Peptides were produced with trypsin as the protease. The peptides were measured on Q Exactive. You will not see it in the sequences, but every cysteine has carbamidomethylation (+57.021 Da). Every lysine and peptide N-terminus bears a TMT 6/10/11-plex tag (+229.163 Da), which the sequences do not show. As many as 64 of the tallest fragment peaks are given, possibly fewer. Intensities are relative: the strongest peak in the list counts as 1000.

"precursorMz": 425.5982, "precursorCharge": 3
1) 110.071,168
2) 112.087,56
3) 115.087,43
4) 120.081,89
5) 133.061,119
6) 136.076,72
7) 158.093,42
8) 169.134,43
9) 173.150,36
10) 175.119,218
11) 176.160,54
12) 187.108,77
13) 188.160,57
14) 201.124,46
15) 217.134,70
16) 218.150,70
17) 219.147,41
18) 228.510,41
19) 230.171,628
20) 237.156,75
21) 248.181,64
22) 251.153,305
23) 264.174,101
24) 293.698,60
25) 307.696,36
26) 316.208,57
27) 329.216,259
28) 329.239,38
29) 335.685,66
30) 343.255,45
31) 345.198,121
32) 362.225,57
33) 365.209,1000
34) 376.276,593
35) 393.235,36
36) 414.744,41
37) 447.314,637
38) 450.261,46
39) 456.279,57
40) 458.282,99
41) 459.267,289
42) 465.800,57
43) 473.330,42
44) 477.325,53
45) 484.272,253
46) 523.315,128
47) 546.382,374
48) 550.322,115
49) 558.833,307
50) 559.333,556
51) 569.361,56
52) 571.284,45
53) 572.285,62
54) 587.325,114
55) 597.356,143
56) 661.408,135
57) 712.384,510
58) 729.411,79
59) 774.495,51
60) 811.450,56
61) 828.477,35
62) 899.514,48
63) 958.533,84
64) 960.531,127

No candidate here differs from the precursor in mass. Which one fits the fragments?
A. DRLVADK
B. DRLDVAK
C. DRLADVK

Option B: DRLDVAK.

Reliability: very strong
Fragment assignments: R-NH3 immonium (112.087), tag ion (230.171), b2^2 (251.153), b3^2 (307.696), b1 (345.198), b4^2 (365.209), y1 (376.276), b5^2 (414.744), y2 (447.314), b6^2 (450.261), y6^2 (465.800), b2-NH3 (484.272), y3 (546.382), b3-NH3 (597.356), y4 (661.408), b4-NH3 (712.384), b4 (729.411), y5 (774.495), b5-NH3 (811.450), b5 (828.477), b6 (899.514)